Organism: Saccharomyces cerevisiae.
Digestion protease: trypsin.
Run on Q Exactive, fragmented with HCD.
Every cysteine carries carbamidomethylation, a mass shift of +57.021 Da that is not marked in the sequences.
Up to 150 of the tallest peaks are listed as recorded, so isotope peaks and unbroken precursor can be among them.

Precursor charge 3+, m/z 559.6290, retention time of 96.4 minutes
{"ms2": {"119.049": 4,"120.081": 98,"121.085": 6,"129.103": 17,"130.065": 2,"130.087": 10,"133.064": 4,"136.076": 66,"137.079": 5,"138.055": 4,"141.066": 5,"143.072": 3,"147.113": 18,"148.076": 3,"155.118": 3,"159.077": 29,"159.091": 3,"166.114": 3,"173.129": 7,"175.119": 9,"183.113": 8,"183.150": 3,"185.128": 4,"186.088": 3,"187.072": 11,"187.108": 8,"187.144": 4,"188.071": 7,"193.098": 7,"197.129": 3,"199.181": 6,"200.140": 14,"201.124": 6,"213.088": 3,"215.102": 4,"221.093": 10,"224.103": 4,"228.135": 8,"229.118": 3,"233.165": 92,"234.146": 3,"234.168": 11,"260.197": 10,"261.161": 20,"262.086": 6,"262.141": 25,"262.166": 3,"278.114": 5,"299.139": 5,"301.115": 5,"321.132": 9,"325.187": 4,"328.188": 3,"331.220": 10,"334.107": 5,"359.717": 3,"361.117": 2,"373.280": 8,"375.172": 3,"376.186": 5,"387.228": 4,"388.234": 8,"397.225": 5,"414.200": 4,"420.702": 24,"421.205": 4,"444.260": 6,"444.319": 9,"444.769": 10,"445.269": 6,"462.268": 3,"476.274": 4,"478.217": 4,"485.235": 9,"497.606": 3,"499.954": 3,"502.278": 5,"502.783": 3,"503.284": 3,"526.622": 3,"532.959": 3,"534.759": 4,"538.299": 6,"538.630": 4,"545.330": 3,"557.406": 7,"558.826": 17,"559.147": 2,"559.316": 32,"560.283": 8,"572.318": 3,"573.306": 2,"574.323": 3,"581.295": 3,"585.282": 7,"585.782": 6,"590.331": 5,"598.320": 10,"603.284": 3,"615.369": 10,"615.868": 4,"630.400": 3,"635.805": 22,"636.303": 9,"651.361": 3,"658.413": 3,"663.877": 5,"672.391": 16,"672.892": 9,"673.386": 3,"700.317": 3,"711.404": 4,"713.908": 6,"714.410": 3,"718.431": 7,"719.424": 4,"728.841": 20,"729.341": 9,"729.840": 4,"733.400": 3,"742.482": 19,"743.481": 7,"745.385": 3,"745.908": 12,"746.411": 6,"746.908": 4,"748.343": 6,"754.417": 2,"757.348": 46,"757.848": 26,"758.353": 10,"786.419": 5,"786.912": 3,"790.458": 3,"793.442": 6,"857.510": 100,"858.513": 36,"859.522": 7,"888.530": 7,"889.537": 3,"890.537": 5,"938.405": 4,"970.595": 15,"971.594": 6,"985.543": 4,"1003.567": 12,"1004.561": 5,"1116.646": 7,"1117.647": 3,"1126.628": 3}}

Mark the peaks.
147.113 → y1
260.197 → y2
462.268 → y3
590.331 → y4
718.431 → y5
359.717 → y5++
888.530 → y7
444.769 → y7++
1003.567 → y8
502.278 → y8++
1116.646 → y9
615.369 → y10++
672.391 → y11++
745.908 → y12++
497.606 → y12+++
187.072 → b2
334.107 → b3
129.103 → y1-H2O
130.087 → y1-NH3
444.260 → y3-H2O
572.318 → y4-H2O
573.306 → y4-NH3
985.543 → y8-H2O
663.877 → y11-NH3++
713.908 → y12-CH4SO++
159.077 → a2
538.299 → p-CH4SO+++
159.091 → W immonium
445.269 → y7++ 13C
502.783 → y8++ 13C
503.284 → y8++ 13C2
538.630 → p-CH4SO+++ 13C
615.868 → y10++ 13C
672.892 → y11++ 13C
714.410 → y12-CH4SO++ 13C
746.411 → y12++ 13C
746.908 → y12++ 13C2
889.537 → y7 13C
1117.647 → y9 13C

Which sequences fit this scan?
DAM[+15.9949]NLLDGIKQW[+15.9949]LK [probable, 90%]